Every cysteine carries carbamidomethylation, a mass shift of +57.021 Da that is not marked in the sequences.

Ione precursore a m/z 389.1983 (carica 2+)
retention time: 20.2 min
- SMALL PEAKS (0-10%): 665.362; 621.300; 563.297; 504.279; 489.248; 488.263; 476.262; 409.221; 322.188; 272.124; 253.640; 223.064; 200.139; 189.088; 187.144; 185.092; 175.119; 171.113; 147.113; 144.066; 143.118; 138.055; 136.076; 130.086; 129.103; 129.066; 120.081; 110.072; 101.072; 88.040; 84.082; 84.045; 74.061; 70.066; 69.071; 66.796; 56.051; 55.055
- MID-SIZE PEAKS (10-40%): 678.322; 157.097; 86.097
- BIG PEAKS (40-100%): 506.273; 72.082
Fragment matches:
- y1 +R, 175.12
- y2 +F, 322.19
- y3 +S, 409.22
- y4 +P, 506.27
- y4++, 253.64
- y5 +D, 621.30
- y6 +G, 678.32
- b2 +VG, 157.10
- b3 +D, 272.12
- y4-H2O, 488.26
- y4-NH3, 489.25
- a2, 129.10
- internal-PS, 185.09
- P immonium, 70.07
- V immonium, 72.08
- D immonium, 88.04
- F immonium, 120.08
Suggested sequence: VGDPSFR
Assignment confidence: 99%
PTMs: none | Theoretical neutral mass: 776.3817 Da | Error: +0.4 ppm | Explained intensity: 75% | Protein's organism: Paracoccus denitrificans | Measured neutral mass: 776.382 Da | Order not fixed by the main ion series: none

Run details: Source species: Paracoccus denitrificans PD1222. Sample conditions: strain: PD1222; material: cells; time: mid-exponential phase; extract: SDS lysate, tryptic peptides (SP3). Protein digestion was performed with trypsin. Run on Q Exactive.